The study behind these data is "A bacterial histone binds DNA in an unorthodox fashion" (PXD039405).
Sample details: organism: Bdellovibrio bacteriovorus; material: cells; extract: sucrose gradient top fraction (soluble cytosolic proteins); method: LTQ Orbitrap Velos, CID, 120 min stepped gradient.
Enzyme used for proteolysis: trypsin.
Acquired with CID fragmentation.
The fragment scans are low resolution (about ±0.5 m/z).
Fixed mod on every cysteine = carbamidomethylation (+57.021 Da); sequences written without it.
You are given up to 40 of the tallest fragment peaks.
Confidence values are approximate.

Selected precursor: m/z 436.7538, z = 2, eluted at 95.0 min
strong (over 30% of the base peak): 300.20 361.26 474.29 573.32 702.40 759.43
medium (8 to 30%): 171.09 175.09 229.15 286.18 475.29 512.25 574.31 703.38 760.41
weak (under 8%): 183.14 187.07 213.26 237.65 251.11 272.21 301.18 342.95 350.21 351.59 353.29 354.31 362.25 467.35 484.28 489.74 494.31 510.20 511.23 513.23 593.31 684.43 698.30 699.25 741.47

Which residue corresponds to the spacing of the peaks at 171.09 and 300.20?
With a residue mass of 129.04, glutamate (E) matches the gap of 129.11.

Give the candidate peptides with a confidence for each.
LGEVLWR (0.99)

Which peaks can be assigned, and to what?
y1 +R: 175.09
y2 +W: 361.26
y3 +L: 474.29
y4 +V: 573.32
y5 +E: 702.40
y6 +G: 759.43
b2 +LG: 171.09
b3 +E: 300.20
b5 +VL: 512.25
b6 +W: 698.30
y5-18: 684.43
y6-18: 741.47
b5-18: 494.31
a3: 272.21
a5: 484.28
y2 iso1: 362.25
y3 iso1: 475.29
b5 iso1: 513.23
y4 iso1: 574.31
b6 iso1: 699.25
y5 iso1: 703.38
y6 iso1: 760.41

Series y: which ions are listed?
y1, y2, y3, y4, y5 and y6.

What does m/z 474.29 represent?
m/z: 474.29 | Ion: y3 | Description: the last 3 residues (LWR), charge 1+

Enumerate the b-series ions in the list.
b2, b3, b5 and b6.

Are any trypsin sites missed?
Missed cleavages: none.